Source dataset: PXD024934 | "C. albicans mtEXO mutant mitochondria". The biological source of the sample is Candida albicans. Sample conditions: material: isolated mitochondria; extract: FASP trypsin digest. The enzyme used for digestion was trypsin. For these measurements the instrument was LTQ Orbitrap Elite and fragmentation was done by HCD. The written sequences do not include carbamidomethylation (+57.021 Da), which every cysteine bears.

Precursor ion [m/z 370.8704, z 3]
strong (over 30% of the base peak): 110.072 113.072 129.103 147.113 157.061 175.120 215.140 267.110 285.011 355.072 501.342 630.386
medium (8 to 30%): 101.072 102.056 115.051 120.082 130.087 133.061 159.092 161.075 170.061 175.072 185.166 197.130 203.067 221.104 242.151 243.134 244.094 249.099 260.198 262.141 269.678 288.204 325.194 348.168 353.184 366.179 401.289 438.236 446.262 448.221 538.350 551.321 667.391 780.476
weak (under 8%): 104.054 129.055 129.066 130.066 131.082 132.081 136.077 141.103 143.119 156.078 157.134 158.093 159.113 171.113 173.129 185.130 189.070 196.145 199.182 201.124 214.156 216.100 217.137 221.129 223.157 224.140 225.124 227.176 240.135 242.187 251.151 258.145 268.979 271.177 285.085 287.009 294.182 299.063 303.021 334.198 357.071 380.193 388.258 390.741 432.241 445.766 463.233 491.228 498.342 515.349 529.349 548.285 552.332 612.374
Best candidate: SDQLEHILR
Confidence in the match: confident, 99%
Modifications: none | Chemical formula: C47H79N15O16 | Cleavages seen: 7 of 8 | Source protein: Acetyl-CoA carboxylase (ACC1, A0A1D8PRR7) | Protein's organism: Candida albicans | Order taken from the database: S1-D2
Annotated peaks: 175.120 -> y1, 288.204 -> y2, 401.289 -> y3, 538.350 -> y4, 269.678 -> y4++, 667.391 -> y5, 334.198 -> y5++, 780.476 -> y6, 390.741 -> y6++, 203.067 -> b2, 158.093 -> y1-NH3, 271.177 -> y2-NH3, 325.194 -> y5-H2O++, 445.766 -> y7-H2O++, 446.262 -> y7-NH3++, 175.072 -> a2, 101.072 -> immonium Q, 102.056 -> immonium E, 110.072 -> immonium H